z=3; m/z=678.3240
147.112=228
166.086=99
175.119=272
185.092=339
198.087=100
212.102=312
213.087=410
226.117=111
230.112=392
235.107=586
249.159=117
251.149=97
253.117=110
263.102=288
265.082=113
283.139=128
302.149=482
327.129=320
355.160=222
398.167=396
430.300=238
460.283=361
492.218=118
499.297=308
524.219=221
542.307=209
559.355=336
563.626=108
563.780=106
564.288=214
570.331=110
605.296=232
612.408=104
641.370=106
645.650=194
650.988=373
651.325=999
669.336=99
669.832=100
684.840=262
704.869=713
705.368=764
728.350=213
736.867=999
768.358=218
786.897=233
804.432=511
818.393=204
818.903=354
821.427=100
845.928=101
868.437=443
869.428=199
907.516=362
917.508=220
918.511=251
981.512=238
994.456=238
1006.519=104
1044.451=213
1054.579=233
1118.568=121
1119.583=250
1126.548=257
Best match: DPNAYPQEHLYVM[+15.9949]VNAR
Assignment confidence: 0.99
Next best: none
Modifications: oxidation on M13; Theoretical neutral mass: 2031.9473 Da; Matched intensity: 39%; Bond coverage: 9 of 16; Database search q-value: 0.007; Protein: Methylosome subunit pICln (Clns1a, Q04753); Species: Rattus norvegicus; Observed mass: 2031.950 Da
Peak identities:
- 175.119: y1
- 185.092: a2
- 213.087: b2
- 283.139: int. PNA
- 327.129: b3
- 355.160: int. PQE
- 398.167: b4
- 492.218: int. PQEH
- 641.370: y6-CH4SO
- 704.869: y12-CH4SO++
- 705.368: y6
- 728.350: y12-NH3++
- 736.867: y12++
- 804.432: y7-CH4SO
- 818.393: y13++
- 868.437: y7
- 981.512: y8
- 1054.579: y9-CH4SO
- 1118.568: y9

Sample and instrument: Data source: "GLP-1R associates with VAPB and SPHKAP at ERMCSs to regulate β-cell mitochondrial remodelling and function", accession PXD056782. Sample organism: Rattus norvegicus. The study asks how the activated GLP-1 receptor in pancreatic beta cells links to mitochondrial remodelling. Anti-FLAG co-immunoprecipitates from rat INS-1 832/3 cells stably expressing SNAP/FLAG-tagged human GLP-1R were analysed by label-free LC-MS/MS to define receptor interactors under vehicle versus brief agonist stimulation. Conditions of this sample: material: beta cell line (insulinoma cells); extract: anti-FLAG co-immunoprecipitate, on-bead tryptic digest. Peptides were generated by digestion with trypsin. Mass spectrometer Q Exactive, fragmentation HCD.